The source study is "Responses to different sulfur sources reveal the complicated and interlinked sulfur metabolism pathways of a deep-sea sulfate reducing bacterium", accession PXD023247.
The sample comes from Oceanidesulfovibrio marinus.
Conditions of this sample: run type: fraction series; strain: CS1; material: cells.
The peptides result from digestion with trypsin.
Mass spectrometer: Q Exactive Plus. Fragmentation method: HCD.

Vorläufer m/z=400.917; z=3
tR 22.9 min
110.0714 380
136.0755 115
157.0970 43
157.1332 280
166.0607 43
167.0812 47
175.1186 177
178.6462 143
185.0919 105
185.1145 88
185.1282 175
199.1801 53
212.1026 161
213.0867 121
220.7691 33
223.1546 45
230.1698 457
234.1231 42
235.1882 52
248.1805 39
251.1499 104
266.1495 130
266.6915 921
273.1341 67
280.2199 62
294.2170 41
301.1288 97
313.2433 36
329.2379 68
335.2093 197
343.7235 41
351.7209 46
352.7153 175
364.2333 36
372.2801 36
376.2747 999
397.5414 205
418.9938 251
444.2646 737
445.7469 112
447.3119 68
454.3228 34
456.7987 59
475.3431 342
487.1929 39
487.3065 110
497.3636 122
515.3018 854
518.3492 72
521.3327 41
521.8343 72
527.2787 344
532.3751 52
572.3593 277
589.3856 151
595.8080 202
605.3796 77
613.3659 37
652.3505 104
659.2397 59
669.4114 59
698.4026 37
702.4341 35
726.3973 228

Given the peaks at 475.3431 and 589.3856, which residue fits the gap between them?
The spacing of 114.0425 matches asparagine (N), whose residue mass is 114.0429.

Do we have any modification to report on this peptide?
Yes, a TMT 6/10/11-plex tag on the N-terminus and a TMT 6/10/11-plex tag on K7.

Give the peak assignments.
m/z 376.27: y1
m/z 515.30: b3
m/z 444.26: b2
m/z 230.17: intact tag
m/z 475.34: y2
m/z 572.36: y3-NH3
m/z 726.40: b5
m/z 335.21: y4-NH3 2+
m/z 589.39: y3
m/z 487.31: a3
m/z 329.24: b1
m/z 669.41: y4-NH3
m/z 343.72: y4 2+
m/z 698.40: a5

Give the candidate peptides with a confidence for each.
1) (tmt)-VDAPNVK(tmt): 99%

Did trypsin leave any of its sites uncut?
There are none.

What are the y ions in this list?
y1, y2, y3 and y4.

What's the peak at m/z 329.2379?
The peak at m/z 329.2379 is the ion b1, which here means the first residue (V), charge 1+.

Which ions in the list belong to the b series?
b1, b2, b3 and b5.